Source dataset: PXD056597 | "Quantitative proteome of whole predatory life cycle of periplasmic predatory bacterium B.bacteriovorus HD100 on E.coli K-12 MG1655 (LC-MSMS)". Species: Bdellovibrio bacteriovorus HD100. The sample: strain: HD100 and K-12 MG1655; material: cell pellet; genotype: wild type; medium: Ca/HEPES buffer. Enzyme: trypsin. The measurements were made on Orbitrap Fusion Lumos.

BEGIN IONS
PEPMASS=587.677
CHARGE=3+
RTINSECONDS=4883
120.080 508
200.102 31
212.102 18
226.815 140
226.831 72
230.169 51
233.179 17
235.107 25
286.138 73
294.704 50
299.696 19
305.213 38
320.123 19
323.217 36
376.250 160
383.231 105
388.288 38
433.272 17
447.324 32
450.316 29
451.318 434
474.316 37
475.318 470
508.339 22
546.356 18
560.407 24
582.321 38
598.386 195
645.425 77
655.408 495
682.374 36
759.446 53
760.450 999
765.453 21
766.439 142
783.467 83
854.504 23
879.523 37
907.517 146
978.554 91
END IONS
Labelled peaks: 451.318 is y1+, 598.386 is y2+, 299.696 is y2++, 655.408 is y3+, 783.467 is y4+, 854.504 is y5+, 376.250 is b1+, 475.318 is b2+, 645.425 is b4+, 760.450 is b5+, 907.517 is b6+, 978.554 is b7+, 765.453 is y4-H2O+, 766.439 is y4-NH3+, 447.324 is a2+, 560.407 is a3+, 879.523 is a6+, 200.102 is int AQ, 286.138 is int IGD, 320.123 is int GDF, 120.080 is imm. F, 305.213 is whole tag
Matches:
1) (+304.21)-AVIGDFAQGFK(+304.21) (99%)
Elemental formula: C70[13C]14H131N15[15N]4O21
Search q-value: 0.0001
Precursor neutral mass: 1760.009 Da